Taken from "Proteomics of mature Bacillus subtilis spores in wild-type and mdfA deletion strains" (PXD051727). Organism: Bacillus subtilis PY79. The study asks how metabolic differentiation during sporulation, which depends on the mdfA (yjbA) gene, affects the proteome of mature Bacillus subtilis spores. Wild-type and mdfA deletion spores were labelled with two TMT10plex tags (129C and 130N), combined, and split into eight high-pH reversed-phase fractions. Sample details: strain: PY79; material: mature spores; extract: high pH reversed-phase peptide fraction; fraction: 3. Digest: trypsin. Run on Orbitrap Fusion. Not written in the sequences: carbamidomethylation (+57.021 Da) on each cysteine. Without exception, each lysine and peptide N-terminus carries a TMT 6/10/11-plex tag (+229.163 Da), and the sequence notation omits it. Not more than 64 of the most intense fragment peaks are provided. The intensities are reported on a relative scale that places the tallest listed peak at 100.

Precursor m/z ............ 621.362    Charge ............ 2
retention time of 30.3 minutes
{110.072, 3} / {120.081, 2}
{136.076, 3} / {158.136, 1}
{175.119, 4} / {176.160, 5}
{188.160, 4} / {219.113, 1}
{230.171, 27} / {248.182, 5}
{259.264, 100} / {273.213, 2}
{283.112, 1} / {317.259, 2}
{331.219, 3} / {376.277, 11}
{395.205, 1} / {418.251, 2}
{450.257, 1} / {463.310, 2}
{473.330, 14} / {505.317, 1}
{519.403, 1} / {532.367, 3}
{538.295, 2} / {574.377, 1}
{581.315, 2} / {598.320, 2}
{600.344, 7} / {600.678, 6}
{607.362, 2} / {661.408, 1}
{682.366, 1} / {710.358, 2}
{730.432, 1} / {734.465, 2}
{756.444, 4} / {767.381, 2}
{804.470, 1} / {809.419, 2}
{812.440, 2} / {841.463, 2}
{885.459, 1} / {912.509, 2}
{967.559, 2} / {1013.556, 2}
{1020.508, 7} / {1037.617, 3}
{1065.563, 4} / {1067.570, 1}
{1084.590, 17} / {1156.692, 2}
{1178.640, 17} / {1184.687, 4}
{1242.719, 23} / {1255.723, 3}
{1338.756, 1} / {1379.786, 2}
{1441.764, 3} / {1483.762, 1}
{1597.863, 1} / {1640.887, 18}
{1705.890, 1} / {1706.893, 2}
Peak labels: imm. Y (136.076), intact tag (230.171), b1 (331.219), y1 (376.277), b2 (418.251), y3 (532.367), b3 (581.315), y4 (661.408), a4 (682.366), b4 (710.358), b5 (767.381)
Likeliest peptide: TSYEGVK
Assignment confidence: very likely, 90%
Next best: none close
Molecular formula: C50[13C]8H94N10[15N]2O17 | Matched intensity: 16% | Protein: Uncharacterized protein YwlB (ywlB, P39152) | Residues: 25-31